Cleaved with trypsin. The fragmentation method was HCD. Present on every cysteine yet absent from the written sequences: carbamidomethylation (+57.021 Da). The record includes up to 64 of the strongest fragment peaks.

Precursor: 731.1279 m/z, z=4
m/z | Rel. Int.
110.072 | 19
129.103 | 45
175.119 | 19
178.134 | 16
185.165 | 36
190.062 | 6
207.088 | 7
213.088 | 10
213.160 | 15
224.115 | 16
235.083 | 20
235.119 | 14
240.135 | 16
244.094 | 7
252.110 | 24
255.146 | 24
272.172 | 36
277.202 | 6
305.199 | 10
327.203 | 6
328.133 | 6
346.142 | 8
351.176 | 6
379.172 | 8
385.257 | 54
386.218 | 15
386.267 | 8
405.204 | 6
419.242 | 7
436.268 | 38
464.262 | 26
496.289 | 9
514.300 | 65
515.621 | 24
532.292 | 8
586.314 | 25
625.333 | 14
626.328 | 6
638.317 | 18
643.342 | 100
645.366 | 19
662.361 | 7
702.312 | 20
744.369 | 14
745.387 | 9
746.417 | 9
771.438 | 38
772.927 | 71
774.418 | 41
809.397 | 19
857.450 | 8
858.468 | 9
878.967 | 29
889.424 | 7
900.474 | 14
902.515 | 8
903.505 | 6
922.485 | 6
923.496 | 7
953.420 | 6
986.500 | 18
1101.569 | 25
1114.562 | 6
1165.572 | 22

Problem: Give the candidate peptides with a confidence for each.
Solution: {"IVNHPTM[+15.9949]LQDPDVREFLEKEELPR": "very high, 99%"}

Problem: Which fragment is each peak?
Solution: 643.342 = y5, 772.927 = y12^2, 514.300 = y4, 385.257 = y3, 771.438 = y6, 436.268 = a4, 185.165 = a2, 272.172 = y2, 878.967 = y14^2, 464.262 = b4, 586.314 = y14^3, 1101.569 = b10-64, 252.110 = int NH, 255.146 = y2-17, 515.621 = y12^3, 1165.572 = b10, 702.312 = int PTM[+15.9949]LQD, 809.397 = b7, 175.119 = y1, 110.072 = imm. H, 224.115 = int NH-28, 386.218 = y6^2, 213.160 = b2, 235.119 = int HP, 625.333 = y5-18, 744.369 = int PDVREF, 900.474 = y7, 213.088 = int DP, 496.289 = y4-18, 346.142 = int PTM[+15.9949], 532.292 = int VREF, 662.361 = b6, 923.496 = b8+i, 244.094 = int QD, 328.133 = int PTM[+15.9949]-18, 405.204 = b7^2, 922.485 = b8, 351.176 = int VNH, 327.203 = b3

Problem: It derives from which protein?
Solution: Sorting nexin-1 (SNX1, Q13596), residues 249 to 272.

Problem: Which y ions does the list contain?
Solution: y1, y2, y3, y4, y5, y6, y7, y12 and y14.